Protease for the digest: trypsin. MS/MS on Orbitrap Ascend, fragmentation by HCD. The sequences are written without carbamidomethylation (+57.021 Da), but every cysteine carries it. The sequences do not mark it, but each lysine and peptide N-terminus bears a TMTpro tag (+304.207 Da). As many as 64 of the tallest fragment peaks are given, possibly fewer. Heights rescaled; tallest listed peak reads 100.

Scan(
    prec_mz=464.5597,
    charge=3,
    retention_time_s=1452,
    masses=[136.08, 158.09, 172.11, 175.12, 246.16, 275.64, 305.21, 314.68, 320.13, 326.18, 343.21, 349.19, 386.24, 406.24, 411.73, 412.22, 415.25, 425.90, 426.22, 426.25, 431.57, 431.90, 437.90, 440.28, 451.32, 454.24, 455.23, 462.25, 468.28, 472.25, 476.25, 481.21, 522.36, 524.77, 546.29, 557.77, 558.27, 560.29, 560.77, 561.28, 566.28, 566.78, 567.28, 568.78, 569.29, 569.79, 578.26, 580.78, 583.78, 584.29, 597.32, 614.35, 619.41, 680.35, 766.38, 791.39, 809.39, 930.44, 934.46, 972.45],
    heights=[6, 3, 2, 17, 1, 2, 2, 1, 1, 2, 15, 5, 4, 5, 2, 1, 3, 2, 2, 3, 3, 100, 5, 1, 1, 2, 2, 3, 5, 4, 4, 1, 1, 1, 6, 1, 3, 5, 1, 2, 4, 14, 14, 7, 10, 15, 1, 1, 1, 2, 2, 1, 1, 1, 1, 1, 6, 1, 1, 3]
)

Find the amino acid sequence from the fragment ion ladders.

Neutral mass 1390.657 Da (precursor m/z 464.5597, 3+).

The y ladder begins at 19.018 (water plus a proton) and is read from the C-terminus:
y1 175.12: +156.10 = R
y2 246.16: +71.04 = A
y3 343.21: +97.05 = P
y4 472.25: +129.04 = E
End of the y ladder to MH+: 919.41 = unidentified residues

b series, read from the N-terminus, starting from a proton (1.007):
b1 468.28: +467.27 = Y with the terminal +304.21
b2 597.32: +129.04 = E

Given the precursor mass, the b ion at 597.32 and the y ion at 472.25 break bonds that are 323.10 apart: a gap that fits C(+57.02) + Y (order open)

Sequence with mass gaps: YE[gap 323.10]EPAR.

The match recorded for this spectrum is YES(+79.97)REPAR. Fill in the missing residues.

S(+79.97)R weighs 323.099, for the gap of 323.10.
The whole peptide comes to 1390.657 Da, against 1390.657 measured.

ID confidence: very strong
What each peak is: {"p-H3PO4³⁺": 431.90, "y(1)": 175.12, "y(3)": 343.21, "imm(Y)": 136.08, "y(6)-H3PO4²⁺": 349.19, "b(1)": 468.28, "b(7)-H3PO4²⁺": 560.29, "y(4)": 472.25, "b(5)-H3PO4²⁺": 476.25, "y(1)-NH3": 158.09, "b(2)": 597.32, "b(4)-H3PO4²⁺": 411.73, "y(3)²⁺": 172.11, "y(4)-H2O": 454.24, "y(3)-NH3": 326.18, "y(4)-NH3": 455.23, "cleaved tag": 305.21, "y(5)²⁺": 314.68, "a(1)": 440.28, "b(6)-H3PO4²⁺": 524.77, "y(2)": 246.16}